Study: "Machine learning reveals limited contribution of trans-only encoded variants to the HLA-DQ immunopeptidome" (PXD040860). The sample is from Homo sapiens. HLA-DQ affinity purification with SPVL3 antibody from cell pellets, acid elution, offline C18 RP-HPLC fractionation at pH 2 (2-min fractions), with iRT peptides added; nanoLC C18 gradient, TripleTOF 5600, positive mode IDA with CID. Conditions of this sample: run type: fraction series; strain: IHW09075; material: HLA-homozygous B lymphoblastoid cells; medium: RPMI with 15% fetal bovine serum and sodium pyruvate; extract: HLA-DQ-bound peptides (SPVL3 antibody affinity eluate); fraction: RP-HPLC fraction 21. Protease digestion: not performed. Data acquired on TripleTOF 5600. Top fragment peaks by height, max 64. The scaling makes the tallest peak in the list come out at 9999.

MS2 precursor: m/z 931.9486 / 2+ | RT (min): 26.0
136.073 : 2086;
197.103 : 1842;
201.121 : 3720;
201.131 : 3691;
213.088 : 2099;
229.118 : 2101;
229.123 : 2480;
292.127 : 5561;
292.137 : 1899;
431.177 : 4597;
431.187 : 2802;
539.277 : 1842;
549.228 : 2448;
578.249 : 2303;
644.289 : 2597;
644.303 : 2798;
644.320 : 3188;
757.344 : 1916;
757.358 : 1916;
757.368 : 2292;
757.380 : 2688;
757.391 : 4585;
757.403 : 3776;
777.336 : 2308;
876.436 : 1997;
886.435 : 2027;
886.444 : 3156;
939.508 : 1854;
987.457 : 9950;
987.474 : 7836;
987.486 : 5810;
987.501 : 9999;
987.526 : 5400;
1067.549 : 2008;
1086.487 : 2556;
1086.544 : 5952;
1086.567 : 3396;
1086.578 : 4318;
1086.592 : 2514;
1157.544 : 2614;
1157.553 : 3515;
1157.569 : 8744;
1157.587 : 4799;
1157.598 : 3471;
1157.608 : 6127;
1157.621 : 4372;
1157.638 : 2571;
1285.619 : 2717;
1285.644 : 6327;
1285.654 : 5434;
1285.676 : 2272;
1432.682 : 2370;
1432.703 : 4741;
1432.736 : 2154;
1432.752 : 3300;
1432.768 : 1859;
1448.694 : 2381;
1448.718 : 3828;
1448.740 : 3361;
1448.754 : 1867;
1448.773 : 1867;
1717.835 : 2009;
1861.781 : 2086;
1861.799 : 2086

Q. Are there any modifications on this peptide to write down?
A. No, none.

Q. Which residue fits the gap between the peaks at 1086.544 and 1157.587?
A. The two peaks differ by 71.043; this matches alanine (A), residue mass 71.037.

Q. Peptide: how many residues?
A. Its length is 17 residues.

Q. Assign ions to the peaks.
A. 431.177: y4 | 644.303: y6 | 757.380: y7 | 886.435: y8 | 987.474: y9 | 1086.544: y10 | 1157.587: y11 | 1285.644: y12 | 1448.694: y13 | 229.118: b2 | 578.249: b5 | 777.336: b7 | 876.436: b8 | 1432.703: b13 | 201.121: a2 | 136.073: Imm-Y

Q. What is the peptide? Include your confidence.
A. DLGEYQAVTELGRPDAE (99%)